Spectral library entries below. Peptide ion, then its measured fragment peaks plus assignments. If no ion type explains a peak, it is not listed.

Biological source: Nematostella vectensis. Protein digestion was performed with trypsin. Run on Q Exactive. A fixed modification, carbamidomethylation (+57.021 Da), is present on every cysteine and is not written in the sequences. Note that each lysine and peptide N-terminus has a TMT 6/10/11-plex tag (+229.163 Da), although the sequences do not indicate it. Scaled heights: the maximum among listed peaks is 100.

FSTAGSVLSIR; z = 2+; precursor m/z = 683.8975
112.087	8	imm R-NH3
120.081	23	imm F
158.092	10	y1-NH3
175.118	47	y1
230.169	100	whole tag
288.201	6	y2
349.241	8	a1
377.237	12	b1
464.269	5	b2
565.312	5	b3
636.353	5	b4
674.888	14	parent-H2O^2+
731.431	5	y7
762.392	8	b6-H2O
780.404	14	b6
879.474	14	b7
990.556	15	y10
992.548	7	b8
1079.582	7	b9
Confidence in the match: very strong

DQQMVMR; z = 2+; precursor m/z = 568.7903
101.071	6	imm Q
104.053	50	imm M
112.087	11	imm R-NH3
158.092	22	y1-NH3
175.118	100	y1
203.120	7	int(MV-CO)
230.169	32	whole tag
231.115	6	int(MV)
289.131	28	y2-NH3
306.158	9	y2
345.195	40	b1
473.253	17	b2
536.266	7	y4
573.317	10	a3
601.311	77	b3
664.323	6	y5
704.356	16	a4
732.351	85	b4
792.381	67	y6
803.424	13	a5
831.418	42	b5
962.451	8	b6
Confidence in the match: very strong

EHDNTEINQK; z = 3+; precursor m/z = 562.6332
101.071	15	imm Q
102.055	20	imm E
110.071	45	imm H
230.169	90	whole tag
231.097	12	int(TE)
359.212	27	b1
376.274	83	y1
468.275	22	a2
486.323	12	y2-H2O
487.306	19	y2-NH3
496.270	62	b2
504.333	46	y2
601.348	23	y3-NH3
611.296	61	b3
618.375	91	y3
708.311	15	b4-NH3
725.339	84	b4
731.458	29	y4
798.390	18	a5
808.376	100	b5-H2O
826.386	40	b5
927.433	24	a6
937.418	30	b6-H2O
955.428	66	b6
Confidence in the match: very strong

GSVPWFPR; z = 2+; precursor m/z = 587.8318
112.087	20	imm R-NH3
120.081	65	imm F
158.092	16	y1-NH3
175.119	64	y1
230.169	100	whole tag
255.144	55	y2-NH3
272.171	24	y2
284.138	24	int(PW)
287.190	11	b1
374.222	17	b2
402.212	7	y3-NH3
431.205	9	int(PWF)
445.295	21	a3
473.290	68	b3
702.363	20	y5
728.425	20	a5
756.421	40	b5
801.438	7	y6
875.494	17	a6
903.487	17	b6
Confidence in the match: very strong

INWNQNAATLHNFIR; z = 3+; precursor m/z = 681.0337
101.071	35	imm Q
110.071	66	imm H
158.091	9	y1-NH3
159.091	40	imm W
175.118	41	y1
230.169	67	whole tag
243.107	16	int(NQ)
252.108	12	int(HN)
315.257	13	a1
343.253	28	b1
435.269	13	y3
457.295	96	b2
532.284	9	y4-NH3
549.312	39	y4
615.379	36	a3
626.347	13	b3-NH3
643.373	50	b3
686.369	100	y5
729.420	10	a4
740.389	12	b4-NH3
757.415	76	b4
799.453	40	y6
885.473	48	b5
900.500	59	y7
971.537	58	y8
982.490	22	b6-NH3
999.518	26	b6
1042.573	33	y9
1053.526	11	b7-NH3
1070.552	33	b7
1156.616	19	y10
Confidence in the match: very strong